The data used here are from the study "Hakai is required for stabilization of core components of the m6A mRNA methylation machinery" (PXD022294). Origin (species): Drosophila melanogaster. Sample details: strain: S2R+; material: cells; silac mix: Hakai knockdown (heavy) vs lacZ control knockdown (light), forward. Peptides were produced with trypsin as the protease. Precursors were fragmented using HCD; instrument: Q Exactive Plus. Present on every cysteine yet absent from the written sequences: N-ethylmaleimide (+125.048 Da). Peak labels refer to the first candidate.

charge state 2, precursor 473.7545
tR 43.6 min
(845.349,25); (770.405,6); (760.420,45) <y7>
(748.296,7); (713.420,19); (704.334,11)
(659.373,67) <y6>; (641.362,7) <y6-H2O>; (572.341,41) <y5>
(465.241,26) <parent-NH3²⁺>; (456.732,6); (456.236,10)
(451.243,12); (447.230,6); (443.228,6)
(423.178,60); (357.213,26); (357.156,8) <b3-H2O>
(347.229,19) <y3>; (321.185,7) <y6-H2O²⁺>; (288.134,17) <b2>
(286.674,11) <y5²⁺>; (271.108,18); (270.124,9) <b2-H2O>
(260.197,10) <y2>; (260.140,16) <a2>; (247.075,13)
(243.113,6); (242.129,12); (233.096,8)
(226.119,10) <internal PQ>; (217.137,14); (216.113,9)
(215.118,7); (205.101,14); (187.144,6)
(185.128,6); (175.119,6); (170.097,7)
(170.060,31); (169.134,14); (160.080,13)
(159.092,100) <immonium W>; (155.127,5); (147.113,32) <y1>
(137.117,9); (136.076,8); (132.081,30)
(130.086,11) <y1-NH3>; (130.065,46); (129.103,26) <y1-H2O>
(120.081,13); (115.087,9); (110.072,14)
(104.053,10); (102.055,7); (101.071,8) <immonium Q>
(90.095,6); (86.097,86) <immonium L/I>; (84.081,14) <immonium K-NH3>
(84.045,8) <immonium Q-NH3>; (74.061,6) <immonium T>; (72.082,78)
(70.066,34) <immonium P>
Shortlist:
1. WTSPQSIK	99%
Mods: none | Elemental formula: C43H67N11O13 | Calculated mass: 945.4920 Da | Backbone bonds with an ion: 6 of 7 | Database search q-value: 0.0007 | Source protein: Multifunctional fusion protein (P5CDh1, Q8T3P0) | Taxon: Drosophila melanogaster | Precursor neutral mass: 945.494 Da